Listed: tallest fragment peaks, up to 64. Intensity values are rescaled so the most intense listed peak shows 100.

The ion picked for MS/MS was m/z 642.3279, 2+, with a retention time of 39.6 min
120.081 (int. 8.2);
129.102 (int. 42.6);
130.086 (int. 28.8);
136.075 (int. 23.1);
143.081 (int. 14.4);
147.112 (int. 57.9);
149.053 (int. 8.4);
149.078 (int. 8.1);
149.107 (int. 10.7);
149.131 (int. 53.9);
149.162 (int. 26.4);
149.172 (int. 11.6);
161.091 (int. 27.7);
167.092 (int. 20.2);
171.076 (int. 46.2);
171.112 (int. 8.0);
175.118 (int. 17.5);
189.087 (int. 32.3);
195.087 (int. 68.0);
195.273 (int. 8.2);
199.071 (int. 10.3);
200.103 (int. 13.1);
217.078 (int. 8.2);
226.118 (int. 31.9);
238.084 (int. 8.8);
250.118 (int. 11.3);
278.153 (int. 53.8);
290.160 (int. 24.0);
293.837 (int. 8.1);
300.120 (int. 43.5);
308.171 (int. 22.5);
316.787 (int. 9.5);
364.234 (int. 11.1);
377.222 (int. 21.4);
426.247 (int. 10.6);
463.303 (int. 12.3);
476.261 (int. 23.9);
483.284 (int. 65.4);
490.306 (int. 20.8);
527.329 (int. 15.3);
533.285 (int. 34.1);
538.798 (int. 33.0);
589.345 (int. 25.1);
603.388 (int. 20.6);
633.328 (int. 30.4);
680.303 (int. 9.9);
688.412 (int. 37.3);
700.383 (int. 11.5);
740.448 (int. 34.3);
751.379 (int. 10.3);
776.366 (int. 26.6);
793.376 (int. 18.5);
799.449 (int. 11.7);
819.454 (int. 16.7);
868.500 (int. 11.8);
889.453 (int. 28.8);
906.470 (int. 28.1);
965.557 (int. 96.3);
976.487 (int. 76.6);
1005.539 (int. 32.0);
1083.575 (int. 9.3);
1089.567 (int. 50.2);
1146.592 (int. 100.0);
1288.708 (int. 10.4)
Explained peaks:
mz,ion
167.09,a(2)+
175.12,y(1)+
195.09,b(2)+
290.16,b(3)-H2O+
308.17,b(3)+
533.29,y(4)+
633.33,precursor-H2O++
776.37,y(6)+
889.45,y(7)+
976.49,y(8)+
1089.57,y(9)+
1146.59,y(10)+
Sequence: HGLSLQDQMVR
Est. probability: 0.99
PTMs: none
Formula: C53H90N18O17S
Theoretical neutral mass: 1282.6452 Da
Protein's organism: Homo sapiens
Precursor neutral mass: 1282.641 Da
Stretches of unproven order: Q6-D7, Q8-V10

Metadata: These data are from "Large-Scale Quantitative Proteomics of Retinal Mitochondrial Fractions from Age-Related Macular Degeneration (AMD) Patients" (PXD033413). Organism(s): Homo sapiens. Sample conditions: material: retinal pigment epithelium, organelle-enriched fraction; clinical group: early AMD (Minnesota Grading System stage 2). Proteins were cut into peptides with trypsin. Data were collected on Orbitrap Fusion Lumos.